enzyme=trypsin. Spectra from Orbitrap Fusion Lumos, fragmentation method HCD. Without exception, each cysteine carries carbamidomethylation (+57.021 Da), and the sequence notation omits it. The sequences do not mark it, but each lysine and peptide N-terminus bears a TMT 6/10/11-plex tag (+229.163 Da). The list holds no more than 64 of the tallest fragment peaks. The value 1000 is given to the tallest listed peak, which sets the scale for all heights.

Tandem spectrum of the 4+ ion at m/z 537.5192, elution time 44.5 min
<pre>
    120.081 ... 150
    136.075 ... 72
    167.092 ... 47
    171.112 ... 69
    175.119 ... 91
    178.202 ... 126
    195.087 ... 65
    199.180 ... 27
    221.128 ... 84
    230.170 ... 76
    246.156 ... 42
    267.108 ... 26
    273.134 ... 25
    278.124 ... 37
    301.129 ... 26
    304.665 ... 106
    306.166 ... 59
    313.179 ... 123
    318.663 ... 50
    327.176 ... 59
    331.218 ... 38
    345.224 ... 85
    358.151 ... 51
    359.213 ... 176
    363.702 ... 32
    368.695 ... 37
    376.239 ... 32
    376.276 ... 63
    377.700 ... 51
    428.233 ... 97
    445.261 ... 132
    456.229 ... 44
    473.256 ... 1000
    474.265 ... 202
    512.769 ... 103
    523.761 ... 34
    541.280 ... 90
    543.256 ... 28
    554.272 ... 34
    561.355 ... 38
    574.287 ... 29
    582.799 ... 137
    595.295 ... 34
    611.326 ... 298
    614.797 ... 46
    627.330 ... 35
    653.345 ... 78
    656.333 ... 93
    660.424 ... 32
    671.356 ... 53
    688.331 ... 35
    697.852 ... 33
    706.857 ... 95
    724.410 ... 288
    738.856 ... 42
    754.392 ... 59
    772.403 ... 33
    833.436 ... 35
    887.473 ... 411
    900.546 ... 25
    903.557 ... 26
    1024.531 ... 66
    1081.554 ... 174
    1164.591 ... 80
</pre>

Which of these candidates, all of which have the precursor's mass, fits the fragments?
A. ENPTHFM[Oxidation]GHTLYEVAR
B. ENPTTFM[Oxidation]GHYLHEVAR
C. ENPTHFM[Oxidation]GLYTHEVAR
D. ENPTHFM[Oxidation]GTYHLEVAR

B; ENPTTFM[Oxidation]GHYLHEVAR.

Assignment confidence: confident, 99%
Peak annotations: 175.119 [y1+] | 246.156 [y2+] | 345.224 [y3+] | 474.265 [y4+] | 611.326 [y5+] | 306.166 [y5++] | 724.410 [y6+] | 887.473 [y7+] | 1024.531 [y8+] | 512.769 [y8++] | 1081.554 [y9+] | 541.280 [y9++] | 614.797 [y10++] | 688.331 [y11++] | 738.856 [y12++] | 359.213 [b1+] | 473.256 [b2+] | 671.356 [b4+] | 772.403 [b5+] | 1164.591 [y10-CH4SO+] | 582.799 [y10-CH4SO++] | 656.333 [y11-CH4SO++] | 706.857 [y12-CH4SO++] | 456.229 [b2-NH3+] | 653.345 [b4-H2O+] | 754.392 [b5-H2O+] | 331.218 [a1+] | 445.261 [a2+] | 167.092 [GH-CO internal] | 171.112 [VA internal] | 195.087 [GH internal] | 267.108 [HE internal] | 273.134 [HY-CO internal] | 301.129 [HY internal] | 358.151 [GHY internal] | 543.256 [YLHE internal] | 120.081 [imm. F] | 136.075 [imm. Y] | 230.170 [tag ion]